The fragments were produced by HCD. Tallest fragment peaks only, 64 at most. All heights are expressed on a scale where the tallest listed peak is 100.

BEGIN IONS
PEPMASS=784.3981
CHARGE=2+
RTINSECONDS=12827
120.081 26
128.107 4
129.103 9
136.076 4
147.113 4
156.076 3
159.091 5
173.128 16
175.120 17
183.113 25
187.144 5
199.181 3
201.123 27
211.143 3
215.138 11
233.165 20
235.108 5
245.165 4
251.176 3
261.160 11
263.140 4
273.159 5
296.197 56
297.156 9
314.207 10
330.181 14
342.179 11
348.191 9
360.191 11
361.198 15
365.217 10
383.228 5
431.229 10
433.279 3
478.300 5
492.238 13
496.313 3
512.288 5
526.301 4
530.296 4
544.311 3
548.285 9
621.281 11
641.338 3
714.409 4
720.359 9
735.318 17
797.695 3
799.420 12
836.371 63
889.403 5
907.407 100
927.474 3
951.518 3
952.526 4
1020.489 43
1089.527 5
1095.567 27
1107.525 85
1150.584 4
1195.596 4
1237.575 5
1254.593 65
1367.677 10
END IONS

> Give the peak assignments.
175.120 (y1+ +R); 361.198 (y2+ +W); 492.238 (y3+ +M); 621.281 (y4+ +E); 735.318 (y5+ +N); 836.371 (y6+ +T); 907.407 (y7+ +A); 1020.489 (y8+ +L); 1107.525 (y9+ +S); 1254.593 (y10+ +F); 1367.677 (y11+ +I); 201.123 (b2+ +VT); 314.207 (b3+ +I); 889.403 (y7-H2O+); 1237.575 (y10-NH3+); 183.113 (b2-H2O+); 296.197 (b3-H2O+); 530.296 (b5-H2O+); 173.128 (a2+); 187.144 (TI-CO internal); 215.138 (TI internal); 233.165 (IF-CO internal); 235.108 (FS internal); 261.160 (IF internal); 330.181 (IFS-H2O internal); 348.191 (IFS internal); 120.081 (immonium F); 159.091 (immonium W)

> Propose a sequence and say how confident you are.
VTIFSLATNEMWR
ID confidence: confident

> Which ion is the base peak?
The signal at m/z 907.407 is annotated y7+: the last 7 residues (ATNEMWR), charge 1+.

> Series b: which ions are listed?
b2 and b3.

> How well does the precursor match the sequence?
Theoretical m/z = 784.4005, thus error = -3.1 ppm.

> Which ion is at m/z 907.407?
The annotation at m/z 907.407 is y7+, which stands for the last 7 residues (ATNEMWR), charge 1+.